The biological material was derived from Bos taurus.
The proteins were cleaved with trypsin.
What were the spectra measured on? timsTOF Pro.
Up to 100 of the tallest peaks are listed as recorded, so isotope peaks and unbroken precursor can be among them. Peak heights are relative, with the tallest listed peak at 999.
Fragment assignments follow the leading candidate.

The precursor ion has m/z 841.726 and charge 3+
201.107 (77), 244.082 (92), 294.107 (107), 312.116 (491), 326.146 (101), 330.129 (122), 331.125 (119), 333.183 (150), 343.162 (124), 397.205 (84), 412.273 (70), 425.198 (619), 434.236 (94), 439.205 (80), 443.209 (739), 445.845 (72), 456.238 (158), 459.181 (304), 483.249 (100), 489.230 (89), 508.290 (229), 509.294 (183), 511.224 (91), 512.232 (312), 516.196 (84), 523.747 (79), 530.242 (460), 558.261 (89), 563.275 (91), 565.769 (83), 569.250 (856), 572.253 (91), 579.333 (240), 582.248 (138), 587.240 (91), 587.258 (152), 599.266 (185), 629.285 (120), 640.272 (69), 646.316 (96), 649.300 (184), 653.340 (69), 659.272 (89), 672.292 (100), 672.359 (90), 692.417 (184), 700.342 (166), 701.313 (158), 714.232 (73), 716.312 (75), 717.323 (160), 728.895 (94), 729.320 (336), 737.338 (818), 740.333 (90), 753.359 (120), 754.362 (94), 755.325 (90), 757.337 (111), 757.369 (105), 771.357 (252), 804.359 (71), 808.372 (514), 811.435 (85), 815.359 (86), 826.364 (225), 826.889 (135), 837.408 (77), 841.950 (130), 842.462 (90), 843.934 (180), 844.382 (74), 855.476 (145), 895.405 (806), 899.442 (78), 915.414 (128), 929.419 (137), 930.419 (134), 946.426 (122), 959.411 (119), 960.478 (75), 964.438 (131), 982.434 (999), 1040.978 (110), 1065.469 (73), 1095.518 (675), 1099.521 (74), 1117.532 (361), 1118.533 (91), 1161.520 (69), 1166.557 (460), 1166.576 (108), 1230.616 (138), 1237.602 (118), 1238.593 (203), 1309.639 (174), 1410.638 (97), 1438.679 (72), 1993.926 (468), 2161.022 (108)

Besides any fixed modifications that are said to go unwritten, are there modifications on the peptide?
Yes. To report: acetylation on the N-terminus.

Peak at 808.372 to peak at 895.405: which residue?
Gap: 87.033 | Match: serine (S) | Residue mass: 87.032

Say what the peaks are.
y10 982.434, b6-H2O 569.250, y7 737.338, y9 895.405, b4 443.209, y11 1095.518, b4-H2O 425.198, y8 808.372, b3-H2O 312.116, y23 1993.926, y12 1166.557, b5 530.242, b5-H2O 512.232, b7 700.342, b6 587.258, y3 333.183, y10-H2O 964.438, b3 330.129, b10 959.411, DSGA internal 331.125, y13 1237.602, y24²⁺ 1040.978, b8 757.369, b17-H2O 1410.638, y4 434.236, y5 563.275, y9-H2O²⁺ 439.205

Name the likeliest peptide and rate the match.
(ac)-AESLSGLGDSGAAGAAALSSASSETGTR - firm, 99%

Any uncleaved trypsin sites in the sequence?
Count: 0.

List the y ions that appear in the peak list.
y3, y4, y5, y7, y8, y9, y10, y11, y12, y13, y23 and y24.

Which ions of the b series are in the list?
b3, b4, b5, b6, b7, b8 and b10.

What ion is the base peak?
mz=982.434; ion=y10; description=the last 10 residues (SSASSETGTR), charge 1+